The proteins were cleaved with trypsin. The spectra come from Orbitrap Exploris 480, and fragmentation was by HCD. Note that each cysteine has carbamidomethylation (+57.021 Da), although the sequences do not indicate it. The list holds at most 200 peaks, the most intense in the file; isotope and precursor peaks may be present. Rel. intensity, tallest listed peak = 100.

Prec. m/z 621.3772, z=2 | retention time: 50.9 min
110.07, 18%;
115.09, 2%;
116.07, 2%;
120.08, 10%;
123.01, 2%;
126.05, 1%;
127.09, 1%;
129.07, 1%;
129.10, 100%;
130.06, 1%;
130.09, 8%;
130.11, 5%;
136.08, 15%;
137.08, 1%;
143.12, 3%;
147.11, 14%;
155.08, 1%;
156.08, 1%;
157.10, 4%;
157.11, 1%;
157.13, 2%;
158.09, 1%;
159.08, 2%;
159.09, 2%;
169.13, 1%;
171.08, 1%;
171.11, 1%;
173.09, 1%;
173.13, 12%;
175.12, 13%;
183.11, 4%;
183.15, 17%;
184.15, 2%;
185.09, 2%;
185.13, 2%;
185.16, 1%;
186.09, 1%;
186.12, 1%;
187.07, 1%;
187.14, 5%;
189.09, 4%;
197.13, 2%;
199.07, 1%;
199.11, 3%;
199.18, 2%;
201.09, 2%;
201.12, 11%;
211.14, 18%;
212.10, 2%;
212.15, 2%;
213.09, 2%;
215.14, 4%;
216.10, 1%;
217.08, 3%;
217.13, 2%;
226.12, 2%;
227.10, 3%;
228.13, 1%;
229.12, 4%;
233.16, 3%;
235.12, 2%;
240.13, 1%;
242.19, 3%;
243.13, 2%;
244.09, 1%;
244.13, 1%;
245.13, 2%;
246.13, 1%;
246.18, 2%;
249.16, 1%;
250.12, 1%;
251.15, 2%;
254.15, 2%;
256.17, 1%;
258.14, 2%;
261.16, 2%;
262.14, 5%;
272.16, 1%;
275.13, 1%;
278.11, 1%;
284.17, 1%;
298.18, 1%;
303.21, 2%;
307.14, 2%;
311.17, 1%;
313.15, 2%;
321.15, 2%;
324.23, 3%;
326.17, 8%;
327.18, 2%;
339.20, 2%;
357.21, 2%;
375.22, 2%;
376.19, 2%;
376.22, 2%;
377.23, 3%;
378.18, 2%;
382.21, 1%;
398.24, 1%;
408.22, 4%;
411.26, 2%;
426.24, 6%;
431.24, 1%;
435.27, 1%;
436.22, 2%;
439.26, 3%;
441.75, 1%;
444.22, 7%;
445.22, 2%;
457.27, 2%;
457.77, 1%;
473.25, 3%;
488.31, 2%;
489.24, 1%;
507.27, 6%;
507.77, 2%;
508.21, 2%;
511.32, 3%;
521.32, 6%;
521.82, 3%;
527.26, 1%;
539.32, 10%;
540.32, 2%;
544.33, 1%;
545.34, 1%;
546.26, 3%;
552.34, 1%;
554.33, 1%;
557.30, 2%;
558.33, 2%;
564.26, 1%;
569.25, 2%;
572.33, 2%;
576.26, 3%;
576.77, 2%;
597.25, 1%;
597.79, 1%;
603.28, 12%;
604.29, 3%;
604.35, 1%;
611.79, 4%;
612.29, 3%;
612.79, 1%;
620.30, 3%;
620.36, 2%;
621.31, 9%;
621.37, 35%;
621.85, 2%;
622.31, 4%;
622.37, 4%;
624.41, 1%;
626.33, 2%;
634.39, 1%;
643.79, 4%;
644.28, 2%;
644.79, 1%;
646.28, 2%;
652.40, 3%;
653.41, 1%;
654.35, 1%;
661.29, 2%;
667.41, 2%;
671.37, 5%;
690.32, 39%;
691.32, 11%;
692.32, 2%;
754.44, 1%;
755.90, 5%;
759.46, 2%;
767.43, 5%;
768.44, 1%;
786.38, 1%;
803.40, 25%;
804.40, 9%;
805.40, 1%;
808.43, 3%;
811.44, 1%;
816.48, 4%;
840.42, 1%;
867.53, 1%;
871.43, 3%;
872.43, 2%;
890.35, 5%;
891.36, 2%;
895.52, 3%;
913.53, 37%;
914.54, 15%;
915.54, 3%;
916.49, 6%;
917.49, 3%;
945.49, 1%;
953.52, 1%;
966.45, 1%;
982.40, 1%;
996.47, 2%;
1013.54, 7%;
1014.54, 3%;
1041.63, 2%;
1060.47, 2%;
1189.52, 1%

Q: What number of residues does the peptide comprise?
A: 12 amino acid residues.

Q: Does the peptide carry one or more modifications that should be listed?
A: Nope.

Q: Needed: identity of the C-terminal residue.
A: Lysine, i.e. K.

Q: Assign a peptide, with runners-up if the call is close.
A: SLKPGGTLIIDK
Conf.: almost certain, 99%

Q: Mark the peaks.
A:
y1-H2O: 129.10
y1-NH3: 130.09
y1-H2O+i: 130.11
y1: 147.11
a2: 173.13
b2-H2O: 183.11
b2: 201.12
internal PGG: 212.10
internal GGT: 216.10
y2-H2O: 244.13
internal GTL-H2O: 254.15
y2: 262.14
internal GTL: 272.16
internal PGGT: 313.15
y3-H2O: 357.21
y3: 375.22
internal PGGTL: 426.24
y9²⁺: 457.27
y9²⁺+i: 457.77
y4: 488.31
y10²⁺: 521.32
y10²⁺+i: 521.82
b11-H2O²⁺: 539.32
b8: 754.44
y7: 759.46
y8: 816.48
b9: 867.53
y9-H2O: 895.52
y9: 913.53
y9+i: 914.54
y9+2i: 915.54
y10: 1041.63

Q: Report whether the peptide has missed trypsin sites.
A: Count: 0.

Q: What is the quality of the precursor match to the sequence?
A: The theoretical m/z is 621.3768, which gives an error of +0.6 ppm.